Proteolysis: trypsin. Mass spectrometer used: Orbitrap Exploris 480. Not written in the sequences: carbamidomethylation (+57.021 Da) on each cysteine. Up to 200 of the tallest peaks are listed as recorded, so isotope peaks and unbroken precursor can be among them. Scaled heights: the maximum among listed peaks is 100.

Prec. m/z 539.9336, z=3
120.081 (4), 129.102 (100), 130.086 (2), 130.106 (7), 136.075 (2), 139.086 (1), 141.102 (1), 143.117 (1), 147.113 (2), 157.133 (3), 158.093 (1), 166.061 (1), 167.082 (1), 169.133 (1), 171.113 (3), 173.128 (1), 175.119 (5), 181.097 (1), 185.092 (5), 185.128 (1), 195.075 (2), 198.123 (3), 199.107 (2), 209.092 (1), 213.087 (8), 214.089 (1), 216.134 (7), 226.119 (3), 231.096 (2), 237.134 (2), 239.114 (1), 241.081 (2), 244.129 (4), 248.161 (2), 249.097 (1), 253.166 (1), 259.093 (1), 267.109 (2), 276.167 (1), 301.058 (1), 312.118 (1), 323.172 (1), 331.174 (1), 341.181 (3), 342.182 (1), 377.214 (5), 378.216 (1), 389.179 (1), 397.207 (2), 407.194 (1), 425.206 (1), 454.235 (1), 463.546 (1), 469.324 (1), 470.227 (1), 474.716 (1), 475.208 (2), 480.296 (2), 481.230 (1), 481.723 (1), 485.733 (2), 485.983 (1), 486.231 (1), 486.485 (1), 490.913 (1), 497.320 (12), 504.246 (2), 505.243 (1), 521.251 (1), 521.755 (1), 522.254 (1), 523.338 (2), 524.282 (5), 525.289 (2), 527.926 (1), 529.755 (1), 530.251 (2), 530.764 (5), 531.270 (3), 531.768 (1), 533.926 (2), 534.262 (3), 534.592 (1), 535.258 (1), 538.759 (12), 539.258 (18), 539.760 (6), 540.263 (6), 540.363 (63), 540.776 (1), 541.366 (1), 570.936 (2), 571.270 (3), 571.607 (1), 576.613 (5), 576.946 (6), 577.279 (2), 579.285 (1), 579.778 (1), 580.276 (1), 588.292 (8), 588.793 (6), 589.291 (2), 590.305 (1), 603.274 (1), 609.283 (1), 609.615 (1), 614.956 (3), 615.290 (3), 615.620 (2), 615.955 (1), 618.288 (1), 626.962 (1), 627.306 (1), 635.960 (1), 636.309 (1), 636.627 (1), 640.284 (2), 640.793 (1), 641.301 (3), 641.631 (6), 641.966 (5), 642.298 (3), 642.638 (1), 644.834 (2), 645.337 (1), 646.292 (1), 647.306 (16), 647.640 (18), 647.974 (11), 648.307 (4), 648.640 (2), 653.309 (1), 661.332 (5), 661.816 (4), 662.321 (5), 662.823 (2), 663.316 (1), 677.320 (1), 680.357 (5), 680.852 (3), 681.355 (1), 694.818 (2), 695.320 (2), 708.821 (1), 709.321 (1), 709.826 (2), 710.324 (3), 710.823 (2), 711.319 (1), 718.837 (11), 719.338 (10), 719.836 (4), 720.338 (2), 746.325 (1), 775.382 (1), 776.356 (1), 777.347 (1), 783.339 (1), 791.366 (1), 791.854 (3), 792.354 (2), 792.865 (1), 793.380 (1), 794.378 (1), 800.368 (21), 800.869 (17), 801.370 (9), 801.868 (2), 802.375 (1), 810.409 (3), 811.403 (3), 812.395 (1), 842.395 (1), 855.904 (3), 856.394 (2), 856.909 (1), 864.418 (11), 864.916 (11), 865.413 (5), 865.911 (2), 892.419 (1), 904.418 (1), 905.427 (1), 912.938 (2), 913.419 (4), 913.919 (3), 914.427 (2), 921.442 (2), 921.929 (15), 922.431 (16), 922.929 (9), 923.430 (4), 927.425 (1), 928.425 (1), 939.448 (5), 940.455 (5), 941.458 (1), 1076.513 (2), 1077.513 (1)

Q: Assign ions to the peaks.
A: 147.113 y1 +K; 248.161 y2 +T; 810.409 y6; 939.448 y7 +E; 470.227 y7^2+; 1076.513 y8 +H; 588.292 y9^2+ +V; 644.834 y10^2+ +I; 680.357 y11^2+ +A; 259.093 b2 +EE; 129.102 y1-18; 130.086 y1-17; 793.380 y6-17; 921.442 y7-18; 529.755 y8-18^2+; 530.251 y8-17^2+; 579.285 y9-18^2+; 579.778 y9-17^2+; 241.081 b2-18; 312.118 b3-18; 425.206 b4-18; 661.332 b6-18; 331.174 b6-18^2+; 904.418 b8-18; 231.096 a2; 533.926 precursor-18^3+; 534.262 precursor-17^3+; 136.075 Y immonium; 130.106 y1-18 M+1; 534.592 precursor-17^3+ M+1; 588.793 y9^2+ M+1; 589.291 y9^2+ M+2; 645.337 y10^2+ M+1; 680.852 y11^2+ M+1; 681.355 y11^2+ M+2; 794.378 y6-17 M+1; 905.427 b8-18 M+1; 940.455 y7 M+1; 941.458 y7 M+2; 1077.513 y8 M+1

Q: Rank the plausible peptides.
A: EEAIVHENYRETK, confident

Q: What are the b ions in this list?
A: b2.

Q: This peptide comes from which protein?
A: trypsin (A0A8C4NXA2), residues 411 to 423; the same sequence is also encoded elsewhere (other genes: 1).